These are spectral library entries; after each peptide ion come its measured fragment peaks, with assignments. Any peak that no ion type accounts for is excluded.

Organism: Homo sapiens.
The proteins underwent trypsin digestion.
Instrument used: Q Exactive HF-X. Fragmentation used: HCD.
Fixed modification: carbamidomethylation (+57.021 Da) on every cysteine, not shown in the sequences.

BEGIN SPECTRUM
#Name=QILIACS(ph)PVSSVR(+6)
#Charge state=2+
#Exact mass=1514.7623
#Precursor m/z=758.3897
mz 214.156 abund 100 [a2], mz 224.140 abund 32 [b2-H2O], mz 225.124 abund 9 [b2-NH3], mz 227.176 abund 16 [internal-IL], mz 242.151 abund 64 [b2], mz 280.209 abund 8 [y2], mz 337.225 abund 44 [b3-H2O], mz 338.205 abund 32 [b3-NH3]
mz 355.235 abund 61 [b3], mz 360.210 abund 11 [y7-H3PO4++], mz 367.239 abund 19 [y3], mz 450.309 abund 14 [b4-H2O], mz 451.293 abund 24 [b4-NH3], mz 454.272 abund 29 [y4], mz 521.349 abund 8 [b5-H2O], mz 522.334 abund 8 [b5-NH3]
mz 524.733 abund 6 [y9++], mz 650.395 abund 98 [y6], mz 709.397 abund 11 [p-H3PO4++], mz 719.418 abund 26 [y7-H3PO4], mz 749.390 abund 14 [p-H2O++], mz 799.388 abund 7 [y7-H2O], mz 817.400 abund 17 [y7], mz 879.446 abund 54 [y8-H3PO4]
mz 950.485 abund 96 [y9-H3PO4], mz 960.406 abund 11 [y8-NH3], mz 977.420 abund 21 [y8], mz 1030.455 abund 7 [y9-H2O], mz 1048.461 abund 85 [y9], mz 1063.570 abund 49 [y10-H3PO4], mz 1161.546 abund 37 [y10], mz 1176.656 abund 53 [y11-H3PO4]
mz 1274.633 abund 45 [y11]
END SPECTRUM
How sure: very strong